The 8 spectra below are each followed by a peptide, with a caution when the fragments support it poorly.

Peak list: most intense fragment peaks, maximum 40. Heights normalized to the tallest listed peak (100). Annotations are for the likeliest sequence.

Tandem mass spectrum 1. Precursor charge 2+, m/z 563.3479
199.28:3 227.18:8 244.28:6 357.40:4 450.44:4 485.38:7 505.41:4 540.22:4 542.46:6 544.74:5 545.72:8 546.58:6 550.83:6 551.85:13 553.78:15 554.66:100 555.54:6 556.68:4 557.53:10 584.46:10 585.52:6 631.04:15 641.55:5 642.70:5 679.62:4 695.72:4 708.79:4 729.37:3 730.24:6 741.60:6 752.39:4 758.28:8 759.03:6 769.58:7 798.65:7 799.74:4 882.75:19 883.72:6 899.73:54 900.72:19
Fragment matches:
244.28 → y2+
357.40 → y3+
485.38 → y4+
584.46 → y5+
798.65 → y7+
899.73 → y8+
450.44 → y8++
542.46 → b5+
641.55 → b6+
769.58 → b7+
882.75 → b8+
199.28 → a2+
741.60 → a7+
554.66 → precursor-H2O++
799.74 → y7+ isotope
883.72 → b8+ isotope
900.72 → y8+ isotope
Proposed sequence: ILTDVVQIPK
Confidence: very strong
Runners-up: -
PTMs: none | Intensity explained: 64% | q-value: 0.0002 | Residues the ladder does not order: D4-V5, P9-K10

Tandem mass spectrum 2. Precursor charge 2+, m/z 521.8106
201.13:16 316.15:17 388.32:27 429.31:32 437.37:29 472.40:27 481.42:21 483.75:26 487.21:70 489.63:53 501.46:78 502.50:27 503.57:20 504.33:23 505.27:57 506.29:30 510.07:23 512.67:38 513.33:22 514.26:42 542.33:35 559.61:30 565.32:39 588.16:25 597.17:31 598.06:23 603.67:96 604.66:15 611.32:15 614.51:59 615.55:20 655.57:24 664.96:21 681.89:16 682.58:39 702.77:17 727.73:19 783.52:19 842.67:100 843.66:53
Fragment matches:
388.32 → y3+
501.46 → y4+
614.51 → y5+
727.73 → y6+
842.67 → y7+
201.13 → b2+
316.15 → b3+
429.31 → b4+
542.33 → b5+
655.57 → b6+
783.52 → b7+
512.67 → precursor-H2O++
502.50 → y4+ isotope
615.55 → y5+ isotope
843.66 → y7+ isotope
Proposed sequence: AEDLLLQLK
Confidence: very strong
Runners-up: -
PTMs: none | Intensity explained: 41% | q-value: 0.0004 | From protein: Uncharacterized protein (SELMODRAFT_77935, D8QUK1) | Residues the ladder does not order: A1-E2, L8-K9

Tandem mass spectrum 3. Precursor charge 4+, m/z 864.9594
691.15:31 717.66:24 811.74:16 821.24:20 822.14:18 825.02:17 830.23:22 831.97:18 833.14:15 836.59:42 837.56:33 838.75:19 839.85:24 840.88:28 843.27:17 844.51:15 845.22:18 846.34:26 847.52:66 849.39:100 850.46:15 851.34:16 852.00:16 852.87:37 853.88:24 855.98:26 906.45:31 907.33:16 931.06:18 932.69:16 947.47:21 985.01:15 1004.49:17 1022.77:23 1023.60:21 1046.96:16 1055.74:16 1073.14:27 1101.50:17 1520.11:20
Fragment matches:
1101.50 → y9+
906.45 → y16++
846.34 → b8+
947.47 → b9+
1004.49 → b10+
Proposed sequence: DGSVSFRPTGSSQVLKPATLDLVTDHEILVM[+15.9949]K
Confidence: weak
Runners-up: -

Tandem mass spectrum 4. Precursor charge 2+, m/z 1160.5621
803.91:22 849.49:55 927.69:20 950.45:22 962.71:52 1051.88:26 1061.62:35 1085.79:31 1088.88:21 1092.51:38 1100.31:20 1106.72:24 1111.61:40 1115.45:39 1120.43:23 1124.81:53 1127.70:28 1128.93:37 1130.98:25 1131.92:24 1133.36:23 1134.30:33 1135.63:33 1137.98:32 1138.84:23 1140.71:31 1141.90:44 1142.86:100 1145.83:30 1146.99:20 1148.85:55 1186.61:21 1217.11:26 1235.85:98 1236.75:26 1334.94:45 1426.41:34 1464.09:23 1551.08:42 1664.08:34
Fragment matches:
849.49 → y7+
962.71 → y8+
1061.62 → y9+
1148.85 → y10+
1235.85 → y11+
1334.94 → y12+
1464.09 → y13+
1551.08 → y14+
1664.08 → y15+
1085.79 → b11+
1236.75 → y11+ isotope
Proposed sequence: LNADATALSEVSSVIETDQDNK
Confidence: strong
Runners-up: -
PTMs: none | Intensity explained: 35% | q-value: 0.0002 | Residues the ladder does not order: L1-A7, E16-K22

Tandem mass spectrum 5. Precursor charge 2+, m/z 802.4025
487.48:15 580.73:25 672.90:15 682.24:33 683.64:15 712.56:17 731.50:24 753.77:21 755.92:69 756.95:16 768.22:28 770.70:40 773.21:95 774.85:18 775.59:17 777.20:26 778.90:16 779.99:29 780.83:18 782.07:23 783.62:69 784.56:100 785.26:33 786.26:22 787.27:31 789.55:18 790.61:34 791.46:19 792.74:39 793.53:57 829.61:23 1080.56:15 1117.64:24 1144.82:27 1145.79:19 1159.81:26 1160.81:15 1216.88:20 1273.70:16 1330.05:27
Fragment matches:
487.48 → y5+
829.61 → y9+
1144.82 → y12+
682.24 → y14++
731.50 → y15++
775.59 → b8+
1117.64 → b12+
1216.88 → b13+
1330.05 → b14+
793.53 → precursor-H2O++
1145.79 → y12+ isotope
Proposed sequence: AAVAM[+15.9949]GEEGDAVVIAGK
Confidence: strong
Runners-up: -
PTMs: oxidation on M5 | Intensity explained: 24% | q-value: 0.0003 | Residues the ladder does not order: A4-M5, G6-E8, G9-V12, A15-K17

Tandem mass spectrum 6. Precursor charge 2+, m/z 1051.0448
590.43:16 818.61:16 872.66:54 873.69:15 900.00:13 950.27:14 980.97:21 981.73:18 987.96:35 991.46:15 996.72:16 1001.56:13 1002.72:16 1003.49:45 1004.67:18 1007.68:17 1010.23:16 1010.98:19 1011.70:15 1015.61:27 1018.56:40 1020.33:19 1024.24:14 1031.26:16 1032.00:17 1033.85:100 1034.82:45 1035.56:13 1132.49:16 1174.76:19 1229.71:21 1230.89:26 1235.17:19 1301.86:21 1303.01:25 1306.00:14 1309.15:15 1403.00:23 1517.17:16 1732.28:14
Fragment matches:
872.66 → y7+
1301.86 → y12+
1403.00 → y13+
1015.61 → b10+
1229.71 → b12+
873.69 → y7+ isotope
Proposed sequence: KQDITITGASTLPQDEVER
Confidence: weak
Runners-up: -

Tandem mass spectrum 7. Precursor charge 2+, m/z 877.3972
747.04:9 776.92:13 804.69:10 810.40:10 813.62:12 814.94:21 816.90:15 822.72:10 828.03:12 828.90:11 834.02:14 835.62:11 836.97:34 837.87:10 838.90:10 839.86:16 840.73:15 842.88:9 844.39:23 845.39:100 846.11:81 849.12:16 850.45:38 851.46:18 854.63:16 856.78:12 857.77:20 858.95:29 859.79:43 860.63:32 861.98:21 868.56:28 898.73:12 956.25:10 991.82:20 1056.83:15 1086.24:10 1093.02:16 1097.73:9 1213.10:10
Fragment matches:
747.04 → y14++
850.45 → b8+
868.56 → precursor-H2O++
851.46 → b8+ isotope
Proposed sequence: M[+15.9949]NAMNNASENASDLKK
Confidence: moderate
Runners-up: MNAM[+15.9949]NNASENASDLKK, very weak

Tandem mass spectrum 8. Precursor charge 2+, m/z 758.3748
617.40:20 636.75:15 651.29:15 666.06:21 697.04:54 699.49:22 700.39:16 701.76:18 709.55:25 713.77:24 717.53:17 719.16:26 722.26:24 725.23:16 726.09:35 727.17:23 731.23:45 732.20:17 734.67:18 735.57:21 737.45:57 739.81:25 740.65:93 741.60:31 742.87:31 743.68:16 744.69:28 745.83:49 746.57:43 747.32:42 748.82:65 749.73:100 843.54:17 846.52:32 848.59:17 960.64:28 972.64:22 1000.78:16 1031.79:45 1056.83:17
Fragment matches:
744.69 → y7+
960.64 → y9+
1031.79 → y10+
1056.83 → b10+
749.73 → precursor-H2O++
Proposed sequence: DQQLASEGQVLDGR
Confidence: strong
Runners-up: -
PTMs: none | Intensity explained: 18% | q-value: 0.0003 | From protein: Structural maintenance of chromosomes protein (SELMODRAFT_428807, D8T423) | Residues the ladder does not order: D1-L4, S6-E7, G8-V10, L11-R14

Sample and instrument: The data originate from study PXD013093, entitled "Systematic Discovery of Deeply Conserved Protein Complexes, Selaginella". The sample was obtained from Selaginella moellendorffii. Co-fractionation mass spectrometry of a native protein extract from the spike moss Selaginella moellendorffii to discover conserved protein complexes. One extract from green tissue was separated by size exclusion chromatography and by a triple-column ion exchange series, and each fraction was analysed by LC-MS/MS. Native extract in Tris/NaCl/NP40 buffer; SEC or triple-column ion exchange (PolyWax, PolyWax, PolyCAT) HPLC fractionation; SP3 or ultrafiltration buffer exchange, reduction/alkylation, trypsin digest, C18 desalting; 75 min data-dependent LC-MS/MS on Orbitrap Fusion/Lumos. The protease used was trypsin. The mass spectrometer was Orbitrap Fusion Lumos. Expect fragment mass errors of up to 0.5 m/z.